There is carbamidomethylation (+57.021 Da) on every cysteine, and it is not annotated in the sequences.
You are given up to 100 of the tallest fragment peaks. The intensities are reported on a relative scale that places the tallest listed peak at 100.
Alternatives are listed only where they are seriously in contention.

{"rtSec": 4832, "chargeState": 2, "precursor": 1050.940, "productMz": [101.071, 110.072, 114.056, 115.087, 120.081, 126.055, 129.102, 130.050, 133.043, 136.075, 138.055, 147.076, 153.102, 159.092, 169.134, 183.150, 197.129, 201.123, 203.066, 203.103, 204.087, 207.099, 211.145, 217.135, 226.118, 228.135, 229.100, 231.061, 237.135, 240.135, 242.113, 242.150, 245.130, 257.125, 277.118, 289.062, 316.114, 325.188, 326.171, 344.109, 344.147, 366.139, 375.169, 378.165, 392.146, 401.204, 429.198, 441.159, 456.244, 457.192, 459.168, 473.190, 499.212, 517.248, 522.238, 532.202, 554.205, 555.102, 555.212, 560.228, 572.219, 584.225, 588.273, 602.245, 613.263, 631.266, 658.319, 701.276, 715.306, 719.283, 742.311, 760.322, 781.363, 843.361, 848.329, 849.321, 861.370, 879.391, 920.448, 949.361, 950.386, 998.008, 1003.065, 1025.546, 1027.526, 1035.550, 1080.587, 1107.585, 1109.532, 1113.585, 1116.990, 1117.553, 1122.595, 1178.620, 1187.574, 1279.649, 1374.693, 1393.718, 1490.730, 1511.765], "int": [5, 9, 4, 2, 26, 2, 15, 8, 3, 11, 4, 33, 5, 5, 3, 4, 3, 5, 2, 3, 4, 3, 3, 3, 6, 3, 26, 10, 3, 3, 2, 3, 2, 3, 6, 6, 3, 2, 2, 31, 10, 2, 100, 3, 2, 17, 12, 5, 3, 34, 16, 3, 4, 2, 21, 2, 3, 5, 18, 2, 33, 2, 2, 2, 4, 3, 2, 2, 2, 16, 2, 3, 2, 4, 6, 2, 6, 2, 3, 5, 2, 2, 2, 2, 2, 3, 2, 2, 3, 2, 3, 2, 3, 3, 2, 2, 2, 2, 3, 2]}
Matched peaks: 375.169 is y3; 457.192 is b4; 572.219 is b5; 147.076 is y1; 344.109 is b3; 120.081 is imm(F); 229.100 is internal-PM; 522.238 is y4; 719.283 is b6; 459.168 is internal-DDLD; 429.198 is a4; 231.061 is internal-DD; 344.147 is internal-DDL; 130.050 is y1-NH3; 848.329 is b7; 277.118 is internal-FE; 101.071 is imm(Q); 114.056 is b1; 316.114 is a3; 554.205 is b5-H2O; 217.135 is internal-FP-CO; 378.165 is internal-FET; 392.146 is internal-DFE; 203.066 is internal-DD-CO; 701.276 is b6-H2O; 245.130 is internal-FP
First choice: [Acetyl]-ADDLDFETGDAGASATFPMQ (99%)
Theoretical neutral mass: 2099.8630 Da | Intensity explained: 60% | Bonds covered: 9 of 19 | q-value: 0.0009 | Taxon: Mus musculus

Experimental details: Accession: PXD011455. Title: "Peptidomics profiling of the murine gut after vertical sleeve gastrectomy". The sample material stems from Mus musculus. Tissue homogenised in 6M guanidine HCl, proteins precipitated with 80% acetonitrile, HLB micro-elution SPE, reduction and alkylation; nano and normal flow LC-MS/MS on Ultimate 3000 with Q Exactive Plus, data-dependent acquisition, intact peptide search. Digestion: none; peptides measured without protease treatment.